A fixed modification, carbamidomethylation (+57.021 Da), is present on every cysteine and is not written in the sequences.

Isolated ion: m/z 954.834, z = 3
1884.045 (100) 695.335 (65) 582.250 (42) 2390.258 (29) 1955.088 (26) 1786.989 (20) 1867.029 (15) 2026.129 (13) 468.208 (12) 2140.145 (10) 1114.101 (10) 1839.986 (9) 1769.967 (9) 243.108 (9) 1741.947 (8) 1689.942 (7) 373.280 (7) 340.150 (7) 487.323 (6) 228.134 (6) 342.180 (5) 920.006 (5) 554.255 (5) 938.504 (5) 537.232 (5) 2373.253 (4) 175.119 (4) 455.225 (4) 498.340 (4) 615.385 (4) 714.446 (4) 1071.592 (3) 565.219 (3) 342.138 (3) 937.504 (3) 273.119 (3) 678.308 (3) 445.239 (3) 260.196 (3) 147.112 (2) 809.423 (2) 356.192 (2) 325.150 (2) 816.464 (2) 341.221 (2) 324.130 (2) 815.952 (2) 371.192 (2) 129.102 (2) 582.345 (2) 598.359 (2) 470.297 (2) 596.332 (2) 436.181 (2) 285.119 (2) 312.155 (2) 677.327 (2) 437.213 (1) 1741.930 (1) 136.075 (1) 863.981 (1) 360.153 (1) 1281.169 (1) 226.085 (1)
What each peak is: y1 +R at 175.12, y4 +PLL at 498.34, y14 at 1689.94, y15 +P at 1786.99, y16 +P at 1884.05, y17 +A at 1955.09, y18 +A at 2026.13, y19 +N at 2140.15, y20 2+ +S at 1114.10, y21 +Y at 2390.26, b5 at 360.15, y15-NH3 at 1769.97, y16-NH3 at 1867.03, b4-H2O at 285.12, b5-H2O at 342.14, b6-H2O at 455.23, NL internal at 228.13, SNA internal at 273.12, YSNA internal at 436.18, imm. Y at 136.08
Proposed peptide: GSGTGIYSNAAPPPVTYQGNLYRPLLR
How sure: good
Modified residues: none; Monoisotopic mass: 2861.4824 Da; Explained intensity: 51%; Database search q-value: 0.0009; Stretches of unproven order: G1-G5, P14-R23, P24-L26

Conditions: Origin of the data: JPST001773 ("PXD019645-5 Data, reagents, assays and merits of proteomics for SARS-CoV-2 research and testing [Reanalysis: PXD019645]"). Proteins were proteolysed with trypsin. Analysis was carried out on Orbitrap Fusion Lumos.